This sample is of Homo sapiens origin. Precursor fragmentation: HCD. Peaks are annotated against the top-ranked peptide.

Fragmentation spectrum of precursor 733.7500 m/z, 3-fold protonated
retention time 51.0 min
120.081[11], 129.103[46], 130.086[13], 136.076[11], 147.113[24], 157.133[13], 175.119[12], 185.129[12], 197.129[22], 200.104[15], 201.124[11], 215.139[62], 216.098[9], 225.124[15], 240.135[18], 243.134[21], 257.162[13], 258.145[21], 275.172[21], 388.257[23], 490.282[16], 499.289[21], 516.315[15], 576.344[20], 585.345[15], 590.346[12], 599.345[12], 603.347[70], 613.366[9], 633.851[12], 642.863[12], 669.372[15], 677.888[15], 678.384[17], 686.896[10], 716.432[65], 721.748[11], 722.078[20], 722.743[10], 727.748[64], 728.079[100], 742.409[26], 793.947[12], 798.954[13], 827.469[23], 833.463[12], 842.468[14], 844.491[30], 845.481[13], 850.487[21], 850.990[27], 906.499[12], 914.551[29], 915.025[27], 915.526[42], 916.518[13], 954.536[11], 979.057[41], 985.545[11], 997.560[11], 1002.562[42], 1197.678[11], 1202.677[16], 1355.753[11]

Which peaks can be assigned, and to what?
| m/z | ion |
|---|---|
| 147.113 | y(1) +K |
| 275.172 | y(2) +Q |
| 388.257 | y(3) +L |
| 516.315 | y(4) +Q |
| 603.347 | y(5) +S |
| 716.432 | y(6) +L |
| 844.491 | y(7) +Q |
| 915.526 | y(8) +A |
| 1002.562 | y(9) +S |
| 1202.677 | y(11) +SL |
| 793.947 | y(14)^2+ +RID |
| 850.487 | y(15)^2+ +I |
| 997.560 | b(8) |
| 499.289 | b(8)^2+ |
| 1197.678 | b(10) +SL |
| 599.345 | b(10)^2+ |
| 642.863 | b(11)^2+ +S |
| 1355.753 | b(12) +A |
| 678.384 | b(12)^2+ |
| 742.409 | b(13)^2+ +Q |
| 798.954 | b(14)^2+ +L |
| 842.468 | b(15)^2+ +S |
| 906.499 | b(16)^2+ +Q |
| 129.103 | y(1)-H2O |
| 130.086 | y(1)-NH3 |
| 257.162 | y(2)-H2O |
| 258.145 | y(2)-NH3 |
| 585.345 | y(5)-H2O |
| 827.469 | y(7)-NH3 |
| 985.545 | y(9)-NH3 |
| 490.282 | b(8)-H2O^2+ |
| 633.851 | b(11)-H2O^2+ |
| 669.372 | b(12)-H2O^2+ |
| 833.463 | b(15)-H2O^2+ |
| 954.536 | b(17)-NH3^2+ |
| 727.748 | parent-H2O^3+ |
| 728.079 | parent-NH3^3+ |
| 200.104 | int(AQ) |
| 201.124 | int(SL) |
| 216.098 | int(QS) |
| 850.990 | y(15)^2+ M+1 |

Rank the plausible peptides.
QQSRIRIDSLSAQLSQLQK (0.99)

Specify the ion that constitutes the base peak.
m/z 728.079 is assigned as parent-NH3^3+, that is, the whole peptide after loss of ammonia.